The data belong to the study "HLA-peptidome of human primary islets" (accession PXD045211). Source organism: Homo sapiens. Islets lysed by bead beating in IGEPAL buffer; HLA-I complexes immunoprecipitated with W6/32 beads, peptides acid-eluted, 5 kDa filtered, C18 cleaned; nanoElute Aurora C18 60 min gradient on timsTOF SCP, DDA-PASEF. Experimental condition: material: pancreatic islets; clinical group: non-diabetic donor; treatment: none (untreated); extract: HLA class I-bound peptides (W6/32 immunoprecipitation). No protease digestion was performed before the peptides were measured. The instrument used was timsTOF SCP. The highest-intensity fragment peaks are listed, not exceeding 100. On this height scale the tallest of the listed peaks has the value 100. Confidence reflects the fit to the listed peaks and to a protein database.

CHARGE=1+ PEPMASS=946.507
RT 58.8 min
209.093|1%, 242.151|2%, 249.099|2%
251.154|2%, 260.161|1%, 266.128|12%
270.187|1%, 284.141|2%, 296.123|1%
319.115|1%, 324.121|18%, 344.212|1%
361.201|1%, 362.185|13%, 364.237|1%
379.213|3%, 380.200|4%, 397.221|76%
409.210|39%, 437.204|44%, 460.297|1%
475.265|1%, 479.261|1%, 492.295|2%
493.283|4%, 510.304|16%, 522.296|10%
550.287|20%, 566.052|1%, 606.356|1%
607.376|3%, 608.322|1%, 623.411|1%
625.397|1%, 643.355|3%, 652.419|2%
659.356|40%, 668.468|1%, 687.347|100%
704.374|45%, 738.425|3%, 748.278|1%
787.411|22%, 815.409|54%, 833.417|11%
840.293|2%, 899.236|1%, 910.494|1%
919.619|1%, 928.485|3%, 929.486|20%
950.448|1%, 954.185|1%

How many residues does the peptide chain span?
Number of residues: 8.

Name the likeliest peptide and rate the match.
{"(-17.03)-QPDLLHQL": 0.99}

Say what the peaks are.
209.09 -> b2; 242.15 -> y2-H2O; 251.15 -> internal LH; 260.16 -> y2; 266.13 -> internal HQ; 296.12 -> a3; 324.12 -> b3; 364.24 -> internal LLH; 379.21 -> y3-H2O; 397.22 -> y3; 409.21 -> a4; 437.20 -> b4; 479.26 -> internal DLLH; 492.30 -> y4-H2O; 493.28 -> y4-NH3; 510.30 -> y4; 522.30 -> a5; 550.29 -> b5; 606.36 -> y5-NH3; 659.36 -> a6; 687.35 -> b6; 704.37 -> internal PDLLHQ; 738.43 -> y6; 787.41 -> a7; 815.41 -> b7; 928.49 -> p-H2O; 929.49 -> p-NH3

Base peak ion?
m/z 687.347: b6, the first 6 residues (QPDLLH), charge 1+.

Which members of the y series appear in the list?
y2, y3, y4 and y6.